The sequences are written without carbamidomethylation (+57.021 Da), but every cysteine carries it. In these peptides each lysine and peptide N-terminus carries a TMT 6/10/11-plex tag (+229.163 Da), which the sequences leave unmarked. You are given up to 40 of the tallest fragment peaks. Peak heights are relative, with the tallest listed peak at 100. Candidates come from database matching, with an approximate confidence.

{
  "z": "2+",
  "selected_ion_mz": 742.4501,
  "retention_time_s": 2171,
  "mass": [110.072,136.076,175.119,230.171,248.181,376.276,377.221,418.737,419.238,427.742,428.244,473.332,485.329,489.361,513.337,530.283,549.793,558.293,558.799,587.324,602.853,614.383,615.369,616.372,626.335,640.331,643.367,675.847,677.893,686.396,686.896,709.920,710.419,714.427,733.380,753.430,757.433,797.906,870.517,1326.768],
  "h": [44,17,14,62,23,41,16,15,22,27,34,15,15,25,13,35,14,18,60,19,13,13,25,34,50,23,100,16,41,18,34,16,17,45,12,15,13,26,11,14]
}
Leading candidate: DLEVALTHK
Match confidence: near certain
Runners-up: none
Modified residues: only the fixed ones
Elemental formula: C61[13C]8H116N14[15N]2O19
Monoisotopic mass: 1482.8812 Da
Error: +3.0 ppm
Intensity explained: 22%
Backbone bonds with an ion: 6 of 8
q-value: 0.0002
From protein: MIA SH3 domain ER export factor 3 (Mia3, A0ABK0LMS4)
Precursor neutral mass: 1482.886 Da
Marked peaks: 230.17: intact tag, 110.07: imm. H, 376.28: y1, 587.32: b3, 686.40: b4, 513.34: y2, 757.43: b5, 614.38: y3, 870.52: b6

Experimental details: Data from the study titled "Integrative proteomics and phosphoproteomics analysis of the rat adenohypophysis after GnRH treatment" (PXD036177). Sample: Rattus norvegicus. Experimental condition: material: adenohypophysis; multiplexed conditions: negative control and GnRH (gonadorelin) treated. Peptides were produced with trypsin as the protease. MS/MS on Q Exactive HF, fragmentation by HCD.